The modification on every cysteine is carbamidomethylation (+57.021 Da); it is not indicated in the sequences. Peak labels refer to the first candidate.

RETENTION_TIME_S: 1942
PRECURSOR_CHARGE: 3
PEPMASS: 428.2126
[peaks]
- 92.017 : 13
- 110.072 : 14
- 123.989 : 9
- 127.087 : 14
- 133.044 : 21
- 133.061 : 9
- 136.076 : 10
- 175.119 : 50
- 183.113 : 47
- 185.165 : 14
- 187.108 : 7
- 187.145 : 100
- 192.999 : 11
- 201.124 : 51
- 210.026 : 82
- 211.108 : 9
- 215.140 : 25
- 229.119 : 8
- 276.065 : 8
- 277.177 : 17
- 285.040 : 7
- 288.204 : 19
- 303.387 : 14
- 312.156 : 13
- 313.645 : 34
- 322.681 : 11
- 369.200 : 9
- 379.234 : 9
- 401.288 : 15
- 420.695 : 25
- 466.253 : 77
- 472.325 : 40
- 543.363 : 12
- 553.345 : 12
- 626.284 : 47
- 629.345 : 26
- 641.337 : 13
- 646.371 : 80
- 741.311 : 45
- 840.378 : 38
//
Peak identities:
175.119,y1
369.200,y3
466.253,y4
626.284,y5
313.645,y5++
741.311,y6
840.378,y7
420.695,y7++
229.119,b2
211.108,b2-H2O
312.156,b3-H2O
201.124,a2
110.072,immonium H
133.044,immonium C(cam)
Proposed peptide: EVTIVDCPGHR, probability 0.99
Elemental formula: C53H87N17O18S
Calculated monoisotopic mass: 1281.6136 Da
Precursor error: +1.9 ppm
Matched intensity: 41%
From protein: Elongation factor 1-alpha (tuf, Q6LXI1)
Protein's organism: Methanococcus maripaludis
Neutral mass: 1281.616 Da
Peptide ends: one end was not made by the enzyme

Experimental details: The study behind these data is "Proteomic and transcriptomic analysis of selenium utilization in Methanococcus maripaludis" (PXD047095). The biological source of the sample is Methanococcus maripaludis. Sample details: strain: JJ (DSM 2067); genome: CP026606; material: cells; medium: McSe medium. Proteolysis was carried out with trypsin. Fragmentation by HCD; spectra measured on Q Exactive.